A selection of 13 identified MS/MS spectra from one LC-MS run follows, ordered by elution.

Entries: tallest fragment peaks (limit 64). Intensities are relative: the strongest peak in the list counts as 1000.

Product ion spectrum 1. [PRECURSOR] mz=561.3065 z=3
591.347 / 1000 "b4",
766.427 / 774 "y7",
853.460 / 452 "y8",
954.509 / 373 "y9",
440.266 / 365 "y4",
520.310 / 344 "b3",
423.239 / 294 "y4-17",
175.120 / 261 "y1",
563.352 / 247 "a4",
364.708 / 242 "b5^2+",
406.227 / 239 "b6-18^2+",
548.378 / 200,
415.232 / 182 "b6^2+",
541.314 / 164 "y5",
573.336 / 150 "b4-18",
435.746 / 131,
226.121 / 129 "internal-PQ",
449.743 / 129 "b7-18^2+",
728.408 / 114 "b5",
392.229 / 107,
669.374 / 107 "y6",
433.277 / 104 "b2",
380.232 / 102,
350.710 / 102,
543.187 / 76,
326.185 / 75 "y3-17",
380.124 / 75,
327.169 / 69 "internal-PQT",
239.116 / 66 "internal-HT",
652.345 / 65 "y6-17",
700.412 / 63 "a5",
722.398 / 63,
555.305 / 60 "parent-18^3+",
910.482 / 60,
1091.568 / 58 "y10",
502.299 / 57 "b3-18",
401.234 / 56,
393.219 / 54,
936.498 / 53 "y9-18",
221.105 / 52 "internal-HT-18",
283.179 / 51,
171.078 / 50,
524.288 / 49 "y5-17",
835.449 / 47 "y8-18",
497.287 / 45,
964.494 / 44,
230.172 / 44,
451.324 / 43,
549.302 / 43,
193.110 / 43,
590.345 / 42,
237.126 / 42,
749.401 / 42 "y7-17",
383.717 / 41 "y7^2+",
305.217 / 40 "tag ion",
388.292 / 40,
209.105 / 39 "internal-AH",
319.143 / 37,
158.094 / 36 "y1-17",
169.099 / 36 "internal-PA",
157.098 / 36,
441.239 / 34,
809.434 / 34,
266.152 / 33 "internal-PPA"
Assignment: [+304.2071]-GASAHTSPQTPPAR 0.99
Mass error: +6.4 ppm
Source protein: GTPase-activating Rap/Ran-GAP domain-like protein 3 (Garnl3, Q3V0G7)
Protein positions: 842-855

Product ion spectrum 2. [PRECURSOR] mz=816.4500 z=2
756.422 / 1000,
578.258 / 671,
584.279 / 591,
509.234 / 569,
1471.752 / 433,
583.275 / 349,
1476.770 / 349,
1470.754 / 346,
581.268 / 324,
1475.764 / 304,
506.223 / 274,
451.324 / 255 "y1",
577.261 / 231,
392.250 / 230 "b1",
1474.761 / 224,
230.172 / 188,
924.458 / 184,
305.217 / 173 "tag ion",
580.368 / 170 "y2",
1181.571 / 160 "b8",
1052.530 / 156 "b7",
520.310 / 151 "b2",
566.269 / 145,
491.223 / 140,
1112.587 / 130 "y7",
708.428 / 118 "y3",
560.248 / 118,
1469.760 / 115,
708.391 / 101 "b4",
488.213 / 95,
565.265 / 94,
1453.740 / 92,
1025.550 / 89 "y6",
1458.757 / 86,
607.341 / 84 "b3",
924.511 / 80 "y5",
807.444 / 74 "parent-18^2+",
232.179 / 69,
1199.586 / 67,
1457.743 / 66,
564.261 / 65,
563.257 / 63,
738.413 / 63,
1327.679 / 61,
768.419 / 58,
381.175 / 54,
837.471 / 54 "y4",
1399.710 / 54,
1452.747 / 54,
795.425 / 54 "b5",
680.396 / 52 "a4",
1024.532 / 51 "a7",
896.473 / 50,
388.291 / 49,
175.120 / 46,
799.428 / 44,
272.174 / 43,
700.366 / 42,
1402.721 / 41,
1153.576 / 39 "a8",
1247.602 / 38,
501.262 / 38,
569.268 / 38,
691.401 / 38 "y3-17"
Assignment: [+304.2071]-SQSTSEQEK[+304.2071] 0.99
Mass error: +12.0 ppm
Source protein: Breakpoint cluster region protein (Bcr, Q6PAJ1)
Protein positions: 301-309

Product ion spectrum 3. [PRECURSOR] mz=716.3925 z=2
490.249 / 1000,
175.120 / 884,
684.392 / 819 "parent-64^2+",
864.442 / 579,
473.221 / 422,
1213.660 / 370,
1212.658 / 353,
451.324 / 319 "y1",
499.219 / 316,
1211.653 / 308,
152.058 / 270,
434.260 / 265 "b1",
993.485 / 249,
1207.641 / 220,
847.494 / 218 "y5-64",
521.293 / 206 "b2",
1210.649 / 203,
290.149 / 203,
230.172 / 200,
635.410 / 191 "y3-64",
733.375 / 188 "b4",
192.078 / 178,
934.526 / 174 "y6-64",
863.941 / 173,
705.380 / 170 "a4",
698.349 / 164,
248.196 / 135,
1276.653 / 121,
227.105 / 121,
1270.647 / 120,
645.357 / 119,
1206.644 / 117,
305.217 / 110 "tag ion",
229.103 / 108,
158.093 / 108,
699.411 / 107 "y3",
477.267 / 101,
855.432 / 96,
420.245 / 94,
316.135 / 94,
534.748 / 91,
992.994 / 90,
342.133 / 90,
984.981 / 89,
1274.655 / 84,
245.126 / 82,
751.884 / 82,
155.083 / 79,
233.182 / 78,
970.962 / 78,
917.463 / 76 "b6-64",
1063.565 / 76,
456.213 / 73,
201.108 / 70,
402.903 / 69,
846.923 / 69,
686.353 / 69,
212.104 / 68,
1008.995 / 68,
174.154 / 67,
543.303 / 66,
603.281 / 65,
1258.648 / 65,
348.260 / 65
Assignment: [+304.2071]-ESPDM[+15.9949]TK[+304.2071] 0.90
Mass error: +9.2 ppm
Source protein: Nucleolysin TIAR (Tial1, P70318)
Protein positions: 294-300

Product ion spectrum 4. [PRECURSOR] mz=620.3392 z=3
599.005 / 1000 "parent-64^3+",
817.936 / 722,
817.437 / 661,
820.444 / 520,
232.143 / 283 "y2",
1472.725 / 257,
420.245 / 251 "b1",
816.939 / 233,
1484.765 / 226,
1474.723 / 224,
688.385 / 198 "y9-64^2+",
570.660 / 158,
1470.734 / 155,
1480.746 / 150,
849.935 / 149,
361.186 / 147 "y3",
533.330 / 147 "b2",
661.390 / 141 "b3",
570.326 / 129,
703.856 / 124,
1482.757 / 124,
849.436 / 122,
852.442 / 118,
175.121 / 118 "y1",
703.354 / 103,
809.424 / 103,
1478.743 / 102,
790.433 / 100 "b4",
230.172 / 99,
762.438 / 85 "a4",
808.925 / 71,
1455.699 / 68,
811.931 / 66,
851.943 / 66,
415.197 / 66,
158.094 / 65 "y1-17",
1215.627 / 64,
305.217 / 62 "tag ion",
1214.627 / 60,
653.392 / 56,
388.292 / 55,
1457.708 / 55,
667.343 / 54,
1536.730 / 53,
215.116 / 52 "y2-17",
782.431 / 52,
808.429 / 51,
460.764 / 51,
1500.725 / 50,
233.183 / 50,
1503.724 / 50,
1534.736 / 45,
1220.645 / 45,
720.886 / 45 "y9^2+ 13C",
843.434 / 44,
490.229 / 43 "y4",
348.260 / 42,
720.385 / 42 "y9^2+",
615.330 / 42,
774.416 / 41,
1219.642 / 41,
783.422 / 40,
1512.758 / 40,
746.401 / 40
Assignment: [+304.2071]-DLQEM[+15.9949]K[+304.2071]EEGR 0.99
Mass error: +11.1 ppm
Source protein: Solute carrier family 2, facilitated glucose transporter member 1 (Slc2a1, P17809)
Protein positions: 240-249

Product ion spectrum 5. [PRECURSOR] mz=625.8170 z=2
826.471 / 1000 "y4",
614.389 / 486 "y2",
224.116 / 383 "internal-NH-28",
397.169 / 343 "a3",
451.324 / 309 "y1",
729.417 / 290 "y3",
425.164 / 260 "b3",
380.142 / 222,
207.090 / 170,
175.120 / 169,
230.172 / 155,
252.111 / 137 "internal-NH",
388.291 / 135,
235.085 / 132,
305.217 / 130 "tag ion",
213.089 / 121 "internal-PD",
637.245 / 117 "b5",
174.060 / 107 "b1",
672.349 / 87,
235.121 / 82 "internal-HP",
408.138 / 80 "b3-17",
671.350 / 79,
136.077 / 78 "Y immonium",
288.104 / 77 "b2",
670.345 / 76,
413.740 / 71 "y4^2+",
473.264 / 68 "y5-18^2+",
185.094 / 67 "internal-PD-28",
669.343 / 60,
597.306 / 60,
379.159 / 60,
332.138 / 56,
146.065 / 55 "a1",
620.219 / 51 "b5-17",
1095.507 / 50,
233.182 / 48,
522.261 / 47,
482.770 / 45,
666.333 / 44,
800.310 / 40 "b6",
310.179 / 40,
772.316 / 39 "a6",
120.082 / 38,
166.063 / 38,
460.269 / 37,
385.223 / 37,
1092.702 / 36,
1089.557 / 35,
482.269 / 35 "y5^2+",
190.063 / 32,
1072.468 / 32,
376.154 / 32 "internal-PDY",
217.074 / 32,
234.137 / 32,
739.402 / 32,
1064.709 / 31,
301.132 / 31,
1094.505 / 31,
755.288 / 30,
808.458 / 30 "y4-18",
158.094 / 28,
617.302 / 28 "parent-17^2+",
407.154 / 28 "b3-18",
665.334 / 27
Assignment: [+42.0106]-MNHPDYK[+304.2071] 0.99
Mass error: +8.7 ppm
Source protein: DIS3-like exonuclease 2 (Dis3l2, Q8CI75)
Protein positions: 1-7

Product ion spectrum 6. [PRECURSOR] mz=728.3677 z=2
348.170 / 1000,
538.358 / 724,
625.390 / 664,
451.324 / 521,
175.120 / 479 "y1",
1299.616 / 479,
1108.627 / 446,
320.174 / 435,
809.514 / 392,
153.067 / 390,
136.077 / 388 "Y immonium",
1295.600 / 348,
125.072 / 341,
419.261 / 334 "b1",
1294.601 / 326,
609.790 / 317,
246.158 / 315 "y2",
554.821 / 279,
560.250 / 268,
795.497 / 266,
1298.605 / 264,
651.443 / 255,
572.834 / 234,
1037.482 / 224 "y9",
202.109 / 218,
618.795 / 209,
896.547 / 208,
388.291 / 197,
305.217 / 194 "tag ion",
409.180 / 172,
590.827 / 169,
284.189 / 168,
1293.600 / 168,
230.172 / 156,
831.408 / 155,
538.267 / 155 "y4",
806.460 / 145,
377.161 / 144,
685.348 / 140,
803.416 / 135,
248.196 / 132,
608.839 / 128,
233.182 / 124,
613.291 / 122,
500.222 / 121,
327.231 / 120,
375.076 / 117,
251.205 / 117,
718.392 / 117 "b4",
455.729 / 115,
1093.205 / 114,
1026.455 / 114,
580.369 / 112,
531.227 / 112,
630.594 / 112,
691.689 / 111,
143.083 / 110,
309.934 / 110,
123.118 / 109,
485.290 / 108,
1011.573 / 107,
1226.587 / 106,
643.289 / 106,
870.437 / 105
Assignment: [+304.2071]-NPAMAEYEAR 0.90
Mass error: +4.1 ppm
Source protein: E3 ubiquitin-protein ligase XIAP (Xiap, Q60989)
Protein positions: 258-267

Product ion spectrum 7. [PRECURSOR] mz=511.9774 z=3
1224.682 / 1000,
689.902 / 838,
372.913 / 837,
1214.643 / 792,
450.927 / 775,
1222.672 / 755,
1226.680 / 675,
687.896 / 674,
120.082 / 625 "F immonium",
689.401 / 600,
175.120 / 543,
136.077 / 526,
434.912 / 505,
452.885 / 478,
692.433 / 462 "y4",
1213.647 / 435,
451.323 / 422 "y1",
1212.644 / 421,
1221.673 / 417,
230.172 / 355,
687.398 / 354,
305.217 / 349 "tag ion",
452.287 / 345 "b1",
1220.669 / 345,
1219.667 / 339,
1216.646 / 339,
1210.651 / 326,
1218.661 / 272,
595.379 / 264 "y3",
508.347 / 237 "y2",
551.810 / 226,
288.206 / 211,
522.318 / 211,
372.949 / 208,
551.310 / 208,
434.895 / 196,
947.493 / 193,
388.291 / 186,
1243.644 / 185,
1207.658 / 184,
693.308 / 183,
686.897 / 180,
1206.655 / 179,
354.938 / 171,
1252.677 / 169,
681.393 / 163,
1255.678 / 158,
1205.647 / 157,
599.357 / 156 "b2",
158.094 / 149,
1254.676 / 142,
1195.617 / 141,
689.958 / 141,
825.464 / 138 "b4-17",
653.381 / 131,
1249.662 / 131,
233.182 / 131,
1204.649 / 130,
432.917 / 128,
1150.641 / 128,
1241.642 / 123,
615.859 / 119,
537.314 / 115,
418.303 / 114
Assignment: [+304.2071]-FFSRPSGK[+304.2071] 0.90
Mass error: +9.3 ppm
Source protein: RRP12-like protein (Rrp12, Q6P5B0)
Protein positions: 41-48

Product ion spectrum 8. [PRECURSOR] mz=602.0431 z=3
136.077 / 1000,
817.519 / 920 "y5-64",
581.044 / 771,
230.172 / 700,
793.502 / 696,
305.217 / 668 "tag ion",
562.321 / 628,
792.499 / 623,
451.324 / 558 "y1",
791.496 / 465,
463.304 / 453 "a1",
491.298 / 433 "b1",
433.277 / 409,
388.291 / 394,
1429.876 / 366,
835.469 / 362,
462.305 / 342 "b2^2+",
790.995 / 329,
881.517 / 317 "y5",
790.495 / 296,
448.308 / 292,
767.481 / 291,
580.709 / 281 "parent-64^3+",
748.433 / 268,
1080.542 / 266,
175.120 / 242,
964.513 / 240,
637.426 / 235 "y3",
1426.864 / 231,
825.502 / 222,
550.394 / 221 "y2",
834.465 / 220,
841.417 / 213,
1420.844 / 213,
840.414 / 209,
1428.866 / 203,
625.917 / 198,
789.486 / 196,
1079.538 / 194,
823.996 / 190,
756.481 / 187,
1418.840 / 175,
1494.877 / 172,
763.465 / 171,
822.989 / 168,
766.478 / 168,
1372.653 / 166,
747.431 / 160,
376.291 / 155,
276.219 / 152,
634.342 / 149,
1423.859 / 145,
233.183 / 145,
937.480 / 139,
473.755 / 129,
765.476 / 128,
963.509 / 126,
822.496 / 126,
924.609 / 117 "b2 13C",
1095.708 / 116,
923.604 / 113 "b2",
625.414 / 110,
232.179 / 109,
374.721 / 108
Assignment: [+304.2071]-WK[+304.2071]PM[+15.9949]SVK[+304.2071] 0.90
Mass error: +9.8 ppm
Source protein: Intermembrane lipid transfer protein VPS13A (Vps13a, Q5H8C4)
Protein positions: 2559-2565

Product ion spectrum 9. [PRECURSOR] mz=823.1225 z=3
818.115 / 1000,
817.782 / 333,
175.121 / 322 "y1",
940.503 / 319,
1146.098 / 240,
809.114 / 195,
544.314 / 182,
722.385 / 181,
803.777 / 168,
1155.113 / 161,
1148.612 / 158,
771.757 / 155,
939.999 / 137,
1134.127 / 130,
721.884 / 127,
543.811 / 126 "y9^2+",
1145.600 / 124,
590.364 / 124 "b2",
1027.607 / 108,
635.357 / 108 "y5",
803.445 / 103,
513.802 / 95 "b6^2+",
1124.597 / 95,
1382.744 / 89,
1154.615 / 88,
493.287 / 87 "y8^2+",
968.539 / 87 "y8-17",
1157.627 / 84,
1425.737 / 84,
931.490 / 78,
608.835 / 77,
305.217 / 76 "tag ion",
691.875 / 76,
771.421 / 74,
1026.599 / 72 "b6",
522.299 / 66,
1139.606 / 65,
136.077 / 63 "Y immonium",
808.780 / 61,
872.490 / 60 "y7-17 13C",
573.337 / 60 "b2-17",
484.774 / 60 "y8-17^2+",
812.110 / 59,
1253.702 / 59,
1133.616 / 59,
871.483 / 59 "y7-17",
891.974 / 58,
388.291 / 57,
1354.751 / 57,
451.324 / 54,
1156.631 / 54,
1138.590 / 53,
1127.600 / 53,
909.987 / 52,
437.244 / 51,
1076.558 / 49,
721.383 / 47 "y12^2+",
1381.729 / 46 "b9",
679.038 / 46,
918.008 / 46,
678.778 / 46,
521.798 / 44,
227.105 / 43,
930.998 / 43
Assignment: [+304.2071]-ERPPIEPEETPPRPSLYR 0.90
Mass error: +10.7 ppm
Source protein: Acylglycerol kinase, mitochondrial (Agk, Q9ESW4)
Protein positions: 259-276

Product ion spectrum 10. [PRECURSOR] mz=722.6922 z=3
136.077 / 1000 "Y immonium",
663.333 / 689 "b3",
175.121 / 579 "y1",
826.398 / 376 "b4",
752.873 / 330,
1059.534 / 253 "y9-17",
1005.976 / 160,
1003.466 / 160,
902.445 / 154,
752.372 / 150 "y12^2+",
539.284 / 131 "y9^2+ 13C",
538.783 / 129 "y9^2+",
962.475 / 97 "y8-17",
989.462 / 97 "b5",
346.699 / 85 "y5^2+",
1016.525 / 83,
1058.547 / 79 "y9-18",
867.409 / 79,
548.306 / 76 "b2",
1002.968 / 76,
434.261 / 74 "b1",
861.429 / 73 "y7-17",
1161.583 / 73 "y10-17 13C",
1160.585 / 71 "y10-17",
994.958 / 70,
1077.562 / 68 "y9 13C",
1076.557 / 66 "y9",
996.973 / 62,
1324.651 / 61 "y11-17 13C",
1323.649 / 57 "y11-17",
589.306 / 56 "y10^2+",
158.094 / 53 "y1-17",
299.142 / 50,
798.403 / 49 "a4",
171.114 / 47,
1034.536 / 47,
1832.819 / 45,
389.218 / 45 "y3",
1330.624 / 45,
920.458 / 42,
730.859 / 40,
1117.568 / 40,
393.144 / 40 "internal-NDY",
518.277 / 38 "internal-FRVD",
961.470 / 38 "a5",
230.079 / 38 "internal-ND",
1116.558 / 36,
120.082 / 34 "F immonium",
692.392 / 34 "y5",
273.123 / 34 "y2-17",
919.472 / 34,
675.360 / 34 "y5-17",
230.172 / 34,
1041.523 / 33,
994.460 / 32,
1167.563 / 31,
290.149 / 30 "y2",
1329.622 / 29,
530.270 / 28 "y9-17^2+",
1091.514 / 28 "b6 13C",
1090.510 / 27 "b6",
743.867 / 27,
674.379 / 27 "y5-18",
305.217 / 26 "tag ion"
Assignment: [+304.2071]-ENDYYTPTGEFRVDR 0.99
Mass error: +9.1 ppm
Source protein: Dolichyl-diphosphooligosaccharide--protein glycosyltransferase subunit STT3A (Stt3a, P46978)
Protein positions: 614-628

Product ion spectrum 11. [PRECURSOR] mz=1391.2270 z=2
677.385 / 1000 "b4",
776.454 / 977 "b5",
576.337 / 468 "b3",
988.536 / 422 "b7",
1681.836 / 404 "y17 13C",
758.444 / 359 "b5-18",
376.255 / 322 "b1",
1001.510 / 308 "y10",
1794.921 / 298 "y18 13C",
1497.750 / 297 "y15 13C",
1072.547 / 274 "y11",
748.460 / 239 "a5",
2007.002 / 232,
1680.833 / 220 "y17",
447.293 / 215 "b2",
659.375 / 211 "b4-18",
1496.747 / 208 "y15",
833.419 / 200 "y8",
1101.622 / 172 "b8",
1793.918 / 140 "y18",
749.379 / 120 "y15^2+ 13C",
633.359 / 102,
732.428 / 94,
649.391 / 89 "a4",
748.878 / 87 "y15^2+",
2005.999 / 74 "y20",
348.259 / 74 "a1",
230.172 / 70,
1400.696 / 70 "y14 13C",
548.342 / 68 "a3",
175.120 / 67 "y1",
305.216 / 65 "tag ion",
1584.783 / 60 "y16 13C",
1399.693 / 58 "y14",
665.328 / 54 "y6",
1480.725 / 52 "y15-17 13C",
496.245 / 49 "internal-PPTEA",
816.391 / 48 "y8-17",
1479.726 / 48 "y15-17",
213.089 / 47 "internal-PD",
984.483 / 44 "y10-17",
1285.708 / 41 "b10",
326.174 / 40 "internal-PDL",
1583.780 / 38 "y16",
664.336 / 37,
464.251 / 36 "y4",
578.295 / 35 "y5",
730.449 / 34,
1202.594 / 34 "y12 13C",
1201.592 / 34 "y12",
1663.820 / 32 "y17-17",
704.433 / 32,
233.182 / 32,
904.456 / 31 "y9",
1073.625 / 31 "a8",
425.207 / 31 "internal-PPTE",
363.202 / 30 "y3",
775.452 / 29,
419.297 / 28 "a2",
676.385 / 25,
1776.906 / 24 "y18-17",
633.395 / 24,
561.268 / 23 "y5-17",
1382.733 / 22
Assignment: [+304.2071]-AAETVPDLPSPPTEAPAPASNTSTR 0.99
Mass error: +8.7 ppm
Source protein: TOM1-like protein 2 (Tom1l2, Q5SRX1)
Protein positions: 470-494

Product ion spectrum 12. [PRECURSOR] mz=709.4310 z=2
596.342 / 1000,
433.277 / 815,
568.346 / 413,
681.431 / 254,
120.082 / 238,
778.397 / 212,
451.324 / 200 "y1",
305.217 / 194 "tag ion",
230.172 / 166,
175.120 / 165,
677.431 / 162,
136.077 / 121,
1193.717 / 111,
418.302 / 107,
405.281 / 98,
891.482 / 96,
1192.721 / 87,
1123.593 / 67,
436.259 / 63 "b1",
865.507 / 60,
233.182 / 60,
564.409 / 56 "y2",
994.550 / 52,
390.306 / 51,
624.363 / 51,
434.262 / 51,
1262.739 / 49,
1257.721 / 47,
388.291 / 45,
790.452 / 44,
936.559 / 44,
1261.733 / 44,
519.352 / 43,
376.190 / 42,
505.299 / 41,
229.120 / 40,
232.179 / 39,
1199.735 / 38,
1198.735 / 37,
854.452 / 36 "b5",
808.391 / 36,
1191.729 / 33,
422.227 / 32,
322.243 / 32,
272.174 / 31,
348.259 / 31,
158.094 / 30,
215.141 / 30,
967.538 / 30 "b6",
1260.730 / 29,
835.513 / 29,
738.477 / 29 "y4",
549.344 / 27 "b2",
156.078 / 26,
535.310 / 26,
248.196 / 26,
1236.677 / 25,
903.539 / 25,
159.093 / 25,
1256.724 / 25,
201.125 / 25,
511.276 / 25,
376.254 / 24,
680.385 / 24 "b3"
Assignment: [+304.2071]-MLMSSIK[+304.2071] 0.90
Mass error: +10.2 ppm
Source protein: Inositol monophosphatase 1 (Impa1, O55023)
Protein positions: 53-59

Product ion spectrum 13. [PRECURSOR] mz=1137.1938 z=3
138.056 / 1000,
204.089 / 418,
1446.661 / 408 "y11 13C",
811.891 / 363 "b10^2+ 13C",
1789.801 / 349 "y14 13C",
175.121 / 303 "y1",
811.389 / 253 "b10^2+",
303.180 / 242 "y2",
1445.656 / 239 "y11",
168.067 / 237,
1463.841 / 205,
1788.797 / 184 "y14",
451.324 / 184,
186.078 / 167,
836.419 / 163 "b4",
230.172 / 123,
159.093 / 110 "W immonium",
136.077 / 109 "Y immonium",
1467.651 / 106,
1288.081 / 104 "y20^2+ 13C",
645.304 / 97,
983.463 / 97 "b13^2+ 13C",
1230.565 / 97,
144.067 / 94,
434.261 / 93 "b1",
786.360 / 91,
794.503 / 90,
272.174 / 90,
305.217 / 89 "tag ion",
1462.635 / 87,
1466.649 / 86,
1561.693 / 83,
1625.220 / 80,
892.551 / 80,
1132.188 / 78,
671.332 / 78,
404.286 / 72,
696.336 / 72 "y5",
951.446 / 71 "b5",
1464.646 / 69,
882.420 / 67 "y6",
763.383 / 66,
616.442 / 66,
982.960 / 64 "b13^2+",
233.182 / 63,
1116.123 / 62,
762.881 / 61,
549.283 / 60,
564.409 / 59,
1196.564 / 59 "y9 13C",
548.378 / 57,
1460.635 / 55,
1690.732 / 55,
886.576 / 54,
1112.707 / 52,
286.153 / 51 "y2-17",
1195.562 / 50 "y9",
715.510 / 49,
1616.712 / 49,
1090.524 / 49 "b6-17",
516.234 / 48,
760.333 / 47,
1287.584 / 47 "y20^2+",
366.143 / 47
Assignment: [+304.2071]-ETWDDRWVNDVEDSYGQQWTYEQR 0.90
Mass error: +10.3 ppm
Source protein: Sodium/potassium-transporting ATPase subunit alpha-1 (Atp1a1, Q8VDN2)
Protein positions: 888-911

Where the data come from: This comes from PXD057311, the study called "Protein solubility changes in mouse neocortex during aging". The sample comes from Mus musculus. Recorded for this sample: run type: fraction series; material: neocortex; fraction: basic pH fraction 42. Proteins were proteolysed with trypsin. Fragmentation: HCD; instrument: Orbitrap Exploris 480.